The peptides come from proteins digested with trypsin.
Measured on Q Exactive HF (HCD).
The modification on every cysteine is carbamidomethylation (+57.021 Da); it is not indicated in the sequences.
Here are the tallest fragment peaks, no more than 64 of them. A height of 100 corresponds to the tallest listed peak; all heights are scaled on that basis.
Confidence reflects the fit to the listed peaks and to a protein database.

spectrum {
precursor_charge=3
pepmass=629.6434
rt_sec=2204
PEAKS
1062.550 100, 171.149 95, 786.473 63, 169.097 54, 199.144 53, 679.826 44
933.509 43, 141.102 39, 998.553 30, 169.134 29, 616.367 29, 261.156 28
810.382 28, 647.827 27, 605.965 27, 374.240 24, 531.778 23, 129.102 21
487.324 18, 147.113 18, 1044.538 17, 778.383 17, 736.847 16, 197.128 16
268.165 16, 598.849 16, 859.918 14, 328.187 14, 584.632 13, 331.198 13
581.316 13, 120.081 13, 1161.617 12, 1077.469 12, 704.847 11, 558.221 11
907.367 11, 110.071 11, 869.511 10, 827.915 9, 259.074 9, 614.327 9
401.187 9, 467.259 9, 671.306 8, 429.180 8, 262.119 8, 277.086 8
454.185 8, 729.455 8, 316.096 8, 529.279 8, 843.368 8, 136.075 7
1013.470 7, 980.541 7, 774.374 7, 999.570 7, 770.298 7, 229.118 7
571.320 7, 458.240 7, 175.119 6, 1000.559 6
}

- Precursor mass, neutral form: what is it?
  The neutral mass is 1885.908 Da, from (m/z − 1.00728) × 3.

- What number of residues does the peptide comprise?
  17 residues in total.

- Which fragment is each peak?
  110.071 [Imm-H]; 120.081 [Imm-F]; 129.102 [y1-H2O]; 141.102 [a2]; 147.113 [y1]; 169.097 [b2]; 268.165 [b3]; 454.185 [y7 2+]; 458.240 [int PVFN]; 529.279 [b5]; 605.965 [y16 3+]; 647.827 [y12-CH4SO 2+]; 671.306 [y12-NH3 2+]; 679.826 [y12 2+]; 704.847 [y13-CH4SO 2+]; 736.847 [y13 2+]; 770.298 [y6]; 778.383 [y14-CH4SO 2+]; 810.382 [y14 2+]; 827.915 [y15-CH4SO 2+]; 843.368 [y7-CH4SO]; 859.918 [y15 2+]; 907.367 [y7]; 1013.470 [y9-CH4SO]; 1077.469 [y9]

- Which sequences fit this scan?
  APVFNPALGIHEAEM(ox)M(ox)K
Posterior probability: 0.99